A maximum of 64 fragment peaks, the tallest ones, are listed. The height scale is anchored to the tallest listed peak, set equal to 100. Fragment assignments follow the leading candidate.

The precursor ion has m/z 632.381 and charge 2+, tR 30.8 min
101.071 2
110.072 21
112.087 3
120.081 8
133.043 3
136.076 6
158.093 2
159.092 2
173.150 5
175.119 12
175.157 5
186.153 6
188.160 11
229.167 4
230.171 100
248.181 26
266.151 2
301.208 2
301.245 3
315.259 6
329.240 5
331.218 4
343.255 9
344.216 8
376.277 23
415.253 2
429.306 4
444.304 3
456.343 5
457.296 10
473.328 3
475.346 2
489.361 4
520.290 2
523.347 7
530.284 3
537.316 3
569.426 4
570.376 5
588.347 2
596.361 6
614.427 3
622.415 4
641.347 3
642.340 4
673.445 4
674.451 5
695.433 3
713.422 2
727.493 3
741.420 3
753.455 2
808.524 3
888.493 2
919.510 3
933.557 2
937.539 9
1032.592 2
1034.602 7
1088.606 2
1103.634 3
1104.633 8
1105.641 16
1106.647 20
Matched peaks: 376.28 = y1 +K[TMT6plex], 523.35 = y2 +F, 622.42 = y3 +V, 753.46 = y4 +M, 937.54 = y6 +PS, 741.42 = b5, 888.49 = b6 +F, 713.42 = a5, 120.08 = imm F, 230.17 = whole tag
Possible peptides:
  [TMT6plex]-PPSMVFK[TMT6plex] (80%)

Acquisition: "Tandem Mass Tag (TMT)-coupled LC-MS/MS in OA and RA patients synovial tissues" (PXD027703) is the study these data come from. This one is from Homo sapiens. The sample: run type: fraction series; material: synovial tissue; mixed groups: rheumatoid arthritis pools and osteoarthritis pools; extract: high pH reversed-phase peptide fraction. Cleaved with trypsin. Instrument used: Q Exactive. Fragmentation used: HCD.